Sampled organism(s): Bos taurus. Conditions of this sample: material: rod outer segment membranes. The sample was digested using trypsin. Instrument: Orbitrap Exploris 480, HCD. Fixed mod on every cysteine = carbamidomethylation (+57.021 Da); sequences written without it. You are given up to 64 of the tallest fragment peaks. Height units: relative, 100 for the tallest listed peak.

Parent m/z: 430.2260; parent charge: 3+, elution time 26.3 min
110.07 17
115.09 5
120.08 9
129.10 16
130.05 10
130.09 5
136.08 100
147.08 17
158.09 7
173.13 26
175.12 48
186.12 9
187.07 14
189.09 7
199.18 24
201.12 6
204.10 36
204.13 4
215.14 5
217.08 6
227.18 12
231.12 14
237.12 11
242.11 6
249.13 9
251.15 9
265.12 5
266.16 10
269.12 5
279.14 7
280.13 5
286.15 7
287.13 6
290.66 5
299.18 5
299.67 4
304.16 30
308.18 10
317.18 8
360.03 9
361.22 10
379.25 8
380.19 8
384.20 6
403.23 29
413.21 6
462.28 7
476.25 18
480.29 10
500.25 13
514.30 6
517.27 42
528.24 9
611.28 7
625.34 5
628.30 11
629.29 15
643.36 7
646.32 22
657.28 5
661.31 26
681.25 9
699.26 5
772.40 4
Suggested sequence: KHLTYENVER
Chance of being right: 0.99
Bonds covered: 8 of 9 | Termini: one end was not made by the enzyme | Order not fixed by the main ion series: K1-H2
Fragment annotation: 110.07 H immonium, 136.08 Y immonium, 158.09 y1-NH3, 175.12 y1, 215.14 internal LT, 237.12 internal TY-CO, 249.13 b2-NH3, 251.15 internal HL, 265.12 internal TY, 266.16 b2, 286.15 y2-H2O, 287.13 y2-NH3, 304.16 y2, 379.25 b3, 403.23 y3, 462.28 b4-H2O, 480.29 b4, 500.25 y4-NH3, 517.27 y4, 625.34 b5-H2O, 628.30 y5-H2O, 629.29 y5-NH3, 643.36 b5, 646.32 y5, 772.40 b6